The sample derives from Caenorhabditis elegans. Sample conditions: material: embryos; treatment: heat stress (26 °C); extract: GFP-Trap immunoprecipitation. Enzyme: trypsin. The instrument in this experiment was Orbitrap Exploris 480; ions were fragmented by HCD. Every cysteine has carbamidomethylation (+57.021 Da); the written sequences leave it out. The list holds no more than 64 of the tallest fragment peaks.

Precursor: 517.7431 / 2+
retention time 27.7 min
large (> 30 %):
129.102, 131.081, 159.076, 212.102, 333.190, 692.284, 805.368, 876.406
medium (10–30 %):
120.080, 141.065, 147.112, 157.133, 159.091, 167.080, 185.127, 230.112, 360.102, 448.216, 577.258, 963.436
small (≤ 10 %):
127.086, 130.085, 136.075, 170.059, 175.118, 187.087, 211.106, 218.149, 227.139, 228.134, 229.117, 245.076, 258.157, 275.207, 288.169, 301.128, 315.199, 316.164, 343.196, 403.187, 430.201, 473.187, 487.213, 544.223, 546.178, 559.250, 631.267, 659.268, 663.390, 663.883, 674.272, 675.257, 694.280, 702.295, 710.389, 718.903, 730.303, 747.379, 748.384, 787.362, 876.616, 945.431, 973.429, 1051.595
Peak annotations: y1 +K = 147.112, y2 +W = 333.190, y3 +D = 448.216, y4 +E = 577.258, y5 +D = 692.284, y6 +L = 805.368, y6++ = 403.187, y7 +A = 876.406, y8 +S = 963.436, b2 +AS = 159.076, b3 +A = 230.112, b4 +L = 343.196, b7 +DED = 702.295, y1-H2O = 129.102, y1-NH3 = 130.085, y2-NH3 = 316.164, y4-H2O = 559.250, y5-H2O = 674.272, y5-NH3 = 675.257, y6-H2O = 787.362, y8-H2O = 945.431, b2-H2O = 141.065, b3-H2O = 212.102, a2 = 131.081, a4 = 315.199, int(AL-CO) = 157.133, int(AL) = 185.127, int(LD) = 229.117, int(DE) = 245.076, int(DED) = 360.102, int(LDED) = 473.187, int(DEDW) = 546.178, W immonium = 159.091
Ranked matches:
1) ASALDEDWK, 99%
PTMs: none
Formula: C45H67N11O17
Precursor mass error: +0.0 ppm
Share of listed intensity explained: 84%
Cleavages seen: 8 of 8
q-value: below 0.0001
Species: Caenorhabditis elegans